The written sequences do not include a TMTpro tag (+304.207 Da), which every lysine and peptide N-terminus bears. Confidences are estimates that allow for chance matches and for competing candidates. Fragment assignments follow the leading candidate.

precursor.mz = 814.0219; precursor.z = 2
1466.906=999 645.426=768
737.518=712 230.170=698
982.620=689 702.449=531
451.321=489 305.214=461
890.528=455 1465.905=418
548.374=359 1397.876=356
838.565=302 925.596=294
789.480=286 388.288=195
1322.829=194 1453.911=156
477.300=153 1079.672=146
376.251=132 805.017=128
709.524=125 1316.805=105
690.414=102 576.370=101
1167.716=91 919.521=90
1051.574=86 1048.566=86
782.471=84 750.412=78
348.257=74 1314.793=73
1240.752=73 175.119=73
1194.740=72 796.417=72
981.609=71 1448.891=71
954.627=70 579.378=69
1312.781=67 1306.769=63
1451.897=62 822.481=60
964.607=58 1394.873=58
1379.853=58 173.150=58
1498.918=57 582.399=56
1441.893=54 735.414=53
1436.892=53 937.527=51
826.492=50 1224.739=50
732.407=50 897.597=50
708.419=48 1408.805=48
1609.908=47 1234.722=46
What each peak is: y1 451.321, y2 548.374, y3 645.426, y4 702.449, y5 789.480, y6 890.528, b1 737.518, b2 838.565, b3 925.596, b4 982.620, b5 1079.672, b4-H2O 964.607, a1 709.524, a3 897.597, a4 954.627, p-H2O++ 805.017, tag ion 305.214
Match: KTSGPPK (0.99)
Mods: only the fixed ones
Elemental formula: C55[13C]21H130N12[15N]6O19
Calculated monoisotopic mass: 1626.0286 Da
Mass error: +0.4 ppm
Explained intensity: 50%
Cleavages seen: 6 of 6
Protein: Cysteine-rich protein 2 (Crip2, Q9DCT8)
Position in protein: 102-108

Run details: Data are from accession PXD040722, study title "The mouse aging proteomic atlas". Taxonomy: Mus musculus. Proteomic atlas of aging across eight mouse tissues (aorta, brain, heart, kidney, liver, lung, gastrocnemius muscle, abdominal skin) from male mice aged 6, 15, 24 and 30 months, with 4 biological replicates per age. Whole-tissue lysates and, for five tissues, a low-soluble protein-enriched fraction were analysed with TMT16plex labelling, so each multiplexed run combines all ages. Experimental condition: strain: C57BL/6J; genotype: wild type; mixed in run: ages 6, 15, 24 and 30 months. Protease used: trypsin. The peptides were measured on Orbitrap Fusion Lumos.